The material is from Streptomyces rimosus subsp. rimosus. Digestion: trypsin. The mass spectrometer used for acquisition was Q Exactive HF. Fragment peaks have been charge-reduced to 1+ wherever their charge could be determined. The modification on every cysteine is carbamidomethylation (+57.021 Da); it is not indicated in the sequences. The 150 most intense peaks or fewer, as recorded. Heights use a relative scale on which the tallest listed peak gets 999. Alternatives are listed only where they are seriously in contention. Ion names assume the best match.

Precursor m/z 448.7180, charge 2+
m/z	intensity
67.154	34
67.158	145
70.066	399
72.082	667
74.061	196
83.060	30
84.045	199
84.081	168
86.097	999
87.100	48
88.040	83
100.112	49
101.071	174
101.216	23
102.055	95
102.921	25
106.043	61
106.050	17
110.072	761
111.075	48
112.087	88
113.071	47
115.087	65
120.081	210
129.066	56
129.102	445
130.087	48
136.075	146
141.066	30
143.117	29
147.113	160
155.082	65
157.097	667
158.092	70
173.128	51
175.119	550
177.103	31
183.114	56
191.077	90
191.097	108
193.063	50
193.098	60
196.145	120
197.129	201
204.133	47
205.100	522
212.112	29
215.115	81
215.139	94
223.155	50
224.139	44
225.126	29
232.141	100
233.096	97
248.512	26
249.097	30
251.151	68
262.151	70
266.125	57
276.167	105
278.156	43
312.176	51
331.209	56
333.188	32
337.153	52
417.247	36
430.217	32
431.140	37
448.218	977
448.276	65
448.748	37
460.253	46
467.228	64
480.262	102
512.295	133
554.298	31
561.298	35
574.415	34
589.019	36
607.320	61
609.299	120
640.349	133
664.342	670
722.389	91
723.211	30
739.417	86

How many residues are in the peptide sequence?
The peptide is 8 residues long.

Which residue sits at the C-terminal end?
Arginine, symbol R.

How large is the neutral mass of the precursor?
It comes to 895.421 Da, via (m/z − 1.00728) × 2.

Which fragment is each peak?
175.119 → y1+ +R
232.141 → y2+ +G
331.209 → y3+ +V
460.253 → y4+ +E
607.320 → y5+ +F
664.342 → y6+ +G
233.096 → b2+ +TM
158.092 → y1-NH3+
215.115 → y2-NH3+
74.061 → a1+
205.100 → a2+
72.082 → imm V
84.045 → imm E-H2O
102.055 → imm E
112.087 → imm R-NH3
120.081 → imm F

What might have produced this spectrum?
1. TMGFEVGR 99%

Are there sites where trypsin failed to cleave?
No missed sites.

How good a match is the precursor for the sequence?
Taking 448.7184 as the calculated m/z, the error equals -0.8 ppm.